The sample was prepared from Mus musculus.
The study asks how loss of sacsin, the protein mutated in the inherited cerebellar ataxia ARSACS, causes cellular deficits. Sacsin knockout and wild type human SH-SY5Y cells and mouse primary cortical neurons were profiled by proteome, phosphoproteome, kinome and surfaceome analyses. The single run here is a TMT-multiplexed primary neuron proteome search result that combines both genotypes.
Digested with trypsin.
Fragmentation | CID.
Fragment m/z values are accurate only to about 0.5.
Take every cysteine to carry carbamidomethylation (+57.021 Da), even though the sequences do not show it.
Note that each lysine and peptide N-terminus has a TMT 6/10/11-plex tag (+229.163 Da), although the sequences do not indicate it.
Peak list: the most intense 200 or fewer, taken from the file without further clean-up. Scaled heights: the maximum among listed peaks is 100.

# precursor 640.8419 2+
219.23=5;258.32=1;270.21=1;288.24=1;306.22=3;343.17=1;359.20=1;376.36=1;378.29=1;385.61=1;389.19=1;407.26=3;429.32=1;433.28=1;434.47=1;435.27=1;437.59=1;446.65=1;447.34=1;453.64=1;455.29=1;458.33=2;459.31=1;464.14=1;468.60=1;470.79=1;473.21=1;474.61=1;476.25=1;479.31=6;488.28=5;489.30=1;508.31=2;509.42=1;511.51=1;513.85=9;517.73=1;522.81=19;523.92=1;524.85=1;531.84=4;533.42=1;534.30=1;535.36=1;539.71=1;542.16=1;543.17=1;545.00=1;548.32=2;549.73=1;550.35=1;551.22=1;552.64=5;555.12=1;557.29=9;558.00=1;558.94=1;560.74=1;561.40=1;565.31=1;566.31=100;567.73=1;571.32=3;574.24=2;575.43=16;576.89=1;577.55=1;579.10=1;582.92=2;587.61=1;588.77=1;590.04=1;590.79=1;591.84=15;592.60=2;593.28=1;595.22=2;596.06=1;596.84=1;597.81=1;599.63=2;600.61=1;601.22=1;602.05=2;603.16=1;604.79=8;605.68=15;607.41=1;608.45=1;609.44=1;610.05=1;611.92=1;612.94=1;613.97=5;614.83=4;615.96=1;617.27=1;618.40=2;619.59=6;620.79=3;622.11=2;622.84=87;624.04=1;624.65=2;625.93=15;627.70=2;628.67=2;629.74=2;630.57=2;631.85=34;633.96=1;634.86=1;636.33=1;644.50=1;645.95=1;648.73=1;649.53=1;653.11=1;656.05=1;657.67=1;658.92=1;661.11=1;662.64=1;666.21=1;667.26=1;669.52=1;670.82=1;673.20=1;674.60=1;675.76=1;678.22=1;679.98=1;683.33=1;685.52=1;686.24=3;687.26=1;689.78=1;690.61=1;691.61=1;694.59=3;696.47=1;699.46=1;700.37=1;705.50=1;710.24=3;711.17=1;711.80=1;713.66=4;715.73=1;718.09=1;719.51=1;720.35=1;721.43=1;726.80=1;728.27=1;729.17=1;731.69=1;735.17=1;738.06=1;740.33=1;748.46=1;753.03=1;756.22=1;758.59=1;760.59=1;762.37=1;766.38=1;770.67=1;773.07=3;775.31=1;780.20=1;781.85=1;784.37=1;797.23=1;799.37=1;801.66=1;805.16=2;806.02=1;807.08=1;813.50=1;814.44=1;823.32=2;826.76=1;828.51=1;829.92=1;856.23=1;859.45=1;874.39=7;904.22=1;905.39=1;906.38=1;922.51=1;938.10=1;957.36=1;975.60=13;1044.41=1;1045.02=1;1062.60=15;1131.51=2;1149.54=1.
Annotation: y2 +SL at 219.23, y3 +S at 306.22, y4 +T at 407.26, y6 +ST at 595.22, y7 +D at 710.24, b3 +EVL at 571.32, b4 +D at 686.24, b6 +ST at 874.39, b7 +T at 975.60, b8 +S at 1062.60, precursor-H2O 2+ at 631.85, y6 isotope at 596.06, b4 isotope at 687.26, y7 isotope at 711.17
Top candidate: EVLDSTTSSL, confident
Molecular formula: C51[13C]4H94N11[15N]O22
Error: -1.4 ppm
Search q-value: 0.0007
Protein's organism: Mus musculus